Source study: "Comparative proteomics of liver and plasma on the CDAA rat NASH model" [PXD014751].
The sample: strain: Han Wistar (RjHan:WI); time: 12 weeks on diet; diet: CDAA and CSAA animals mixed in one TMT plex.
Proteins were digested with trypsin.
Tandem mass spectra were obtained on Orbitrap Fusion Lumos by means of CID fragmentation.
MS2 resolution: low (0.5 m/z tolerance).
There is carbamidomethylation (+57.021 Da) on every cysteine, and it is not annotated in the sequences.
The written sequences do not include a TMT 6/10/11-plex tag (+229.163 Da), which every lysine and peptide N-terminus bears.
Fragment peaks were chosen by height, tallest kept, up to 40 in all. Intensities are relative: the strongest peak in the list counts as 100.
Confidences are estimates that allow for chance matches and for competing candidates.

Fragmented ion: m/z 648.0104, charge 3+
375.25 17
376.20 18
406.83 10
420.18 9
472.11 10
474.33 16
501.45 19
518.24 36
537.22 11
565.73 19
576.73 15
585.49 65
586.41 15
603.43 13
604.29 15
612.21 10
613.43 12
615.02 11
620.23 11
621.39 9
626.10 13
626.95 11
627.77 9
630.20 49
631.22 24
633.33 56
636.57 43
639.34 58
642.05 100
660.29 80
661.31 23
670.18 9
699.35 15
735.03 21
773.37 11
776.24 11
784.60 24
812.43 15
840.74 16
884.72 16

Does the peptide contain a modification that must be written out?
No, none.

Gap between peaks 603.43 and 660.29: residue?
The difference is 56.86, which corresponds to glycine (G), residue mass 57.02.

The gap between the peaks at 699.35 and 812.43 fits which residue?
For a gap of 113.08, the match is leucine or isoleucine (L/I), with residue mass 113.08.

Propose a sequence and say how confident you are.
QNINLENNLGEVEAR
Reliability: 99%

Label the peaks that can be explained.
660.29 -> y6; 585.49 -> b8^2 or b3; 661.31 -> y6 13C; 735.03 -> b11^2; 565.73 -> y10^2; 501.45 -> y9^2; 375.25 -> y3; 884.72 -> b14^2; 474.33 -> y4; 812.43 -> b5; 699.35 -> b4; 603.43 -> y5; 773.37 -> y7; 472.11 -> b2

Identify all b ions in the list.
b2, b4, b5, b11 and b14.

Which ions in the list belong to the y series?
y3, y4, y5, y6, y7, y9 and y10.

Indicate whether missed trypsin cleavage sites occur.
No, none.